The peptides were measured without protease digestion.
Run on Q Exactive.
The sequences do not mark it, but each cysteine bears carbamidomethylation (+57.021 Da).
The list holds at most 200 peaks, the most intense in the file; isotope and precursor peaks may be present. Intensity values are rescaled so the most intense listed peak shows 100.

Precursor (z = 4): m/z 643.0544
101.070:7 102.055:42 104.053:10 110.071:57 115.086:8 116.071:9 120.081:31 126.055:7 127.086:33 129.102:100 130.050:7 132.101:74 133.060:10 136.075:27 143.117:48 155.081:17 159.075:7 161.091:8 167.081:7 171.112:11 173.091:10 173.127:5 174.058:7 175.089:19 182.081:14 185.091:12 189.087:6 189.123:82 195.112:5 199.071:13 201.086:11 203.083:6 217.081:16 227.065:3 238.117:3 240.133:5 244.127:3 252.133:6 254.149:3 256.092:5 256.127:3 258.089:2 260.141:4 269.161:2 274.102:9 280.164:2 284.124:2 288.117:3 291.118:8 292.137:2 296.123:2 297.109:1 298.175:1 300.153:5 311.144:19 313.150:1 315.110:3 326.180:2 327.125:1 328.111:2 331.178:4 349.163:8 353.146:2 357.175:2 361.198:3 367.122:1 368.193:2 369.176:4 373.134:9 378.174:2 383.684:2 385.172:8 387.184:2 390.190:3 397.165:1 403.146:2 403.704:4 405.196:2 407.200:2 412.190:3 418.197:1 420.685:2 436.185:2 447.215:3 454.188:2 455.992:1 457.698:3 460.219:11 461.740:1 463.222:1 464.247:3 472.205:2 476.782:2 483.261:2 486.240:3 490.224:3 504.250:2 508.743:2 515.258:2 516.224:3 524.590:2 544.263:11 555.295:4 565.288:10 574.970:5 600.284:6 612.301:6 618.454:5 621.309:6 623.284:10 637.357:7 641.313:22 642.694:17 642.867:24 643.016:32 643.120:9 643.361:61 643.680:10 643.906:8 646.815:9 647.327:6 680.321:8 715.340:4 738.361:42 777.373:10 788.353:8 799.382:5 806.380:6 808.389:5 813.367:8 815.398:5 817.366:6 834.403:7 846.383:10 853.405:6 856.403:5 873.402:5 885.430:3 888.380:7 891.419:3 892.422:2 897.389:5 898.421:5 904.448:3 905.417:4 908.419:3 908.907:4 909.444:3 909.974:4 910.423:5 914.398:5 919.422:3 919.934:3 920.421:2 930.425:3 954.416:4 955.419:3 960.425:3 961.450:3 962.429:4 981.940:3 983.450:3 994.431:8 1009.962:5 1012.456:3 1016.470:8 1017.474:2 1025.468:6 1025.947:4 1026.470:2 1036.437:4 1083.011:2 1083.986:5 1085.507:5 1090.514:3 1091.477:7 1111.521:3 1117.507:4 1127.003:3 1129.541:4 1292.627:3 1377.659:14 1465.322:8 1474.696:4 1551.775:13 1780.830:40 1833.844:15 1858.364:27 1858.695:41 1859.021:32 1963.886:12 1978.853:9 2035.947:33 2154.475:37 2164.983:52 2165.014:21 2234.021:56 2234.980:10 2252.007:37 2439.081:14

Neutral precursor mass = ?
That works out to 2568.188 Da: (m/z − 1.00728) × 4.

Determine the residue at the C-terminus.
Leucine or isoleucine (L/I)

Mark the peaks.
| m/z | ion |
|---|---|
| 132.101 | y1+ +L |
| 189.123 | y2+ +G |
| 405.196 | y4+ +SE |
| 777.373 | y14++ |
| 203.083 | b2+ +AM |
| 331.178 | b3+ +K |
| 460.219 | b4+ +E |
| 888.380 | b8+ |
| 1016.470 | b9+ +K |
| 508.743 | b9++ |
| 1129.541 | b10+ +I |
| 565.288 | b10++ |
| 1292.627 | b11+ +Y |
| 646.815 | b11++ |
| 1551.775 | b13+ +MK |
| 1780.830 | b15+ +ND |
| 2035.947 | b18+ +PSA |
| 2165.014 | b19+ +E |
| 1083.011 | b19++ |
| 2252.007 | b20+ +S |
| 813.367 | b22+++ +EG |
| 171.112 | y2-H2O+ |
| 300.153 | y3-H2O+ |
| 387.184 | y4-H2O+ |
| 516.224 | y5-H2O+ |
| 961.450 | y17-NH3++ |
| 436.185 | b8-NH3++ |
| 930.425 | b16-H2O++ |
| 1009.962 | b18-NH3++ |
| 2234.021 | b20-H2O+ |
| 2234.980 | b20-NH3+ |
| 1117.507 | b20-H2O++ |
| 175.089 | a2+ |
| 238.117 | PSA-H2O internal |
| 256.092 | SEG-H2O internal |
| 256.127 | PSA internal |
| 274.102 | SEG internal |
| 288.117 | SAE internal |
| 385.172 | PSAE internal |
| 403.146 | ESEG internal |
| 472.205 | PSAES internal |
| 101.070 | imm Q |
| 102.055 | imm E |
| 104.053 | imm M |
| 136.075 | imm Y |
| 1017.474 | b9+ 13C |

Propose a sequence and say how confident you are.
AMKEGNQEKIYMKNDPSAESEGL
Assignment confidence: confident

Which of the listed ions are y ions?
y1, y2, y4 and y14.

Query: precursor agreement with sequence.
That is an error of +1.9 ppm, since the calculated m/z is 643.0532.

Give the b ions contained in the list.
b2, b3, b4, b8, b9, b10, b11, b13, b15, b18, b19, b20 and b22.

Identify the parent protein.
Corrinoid adenosyltransferase MMAB (MMAB, Q96EY8), residues 228 to 250.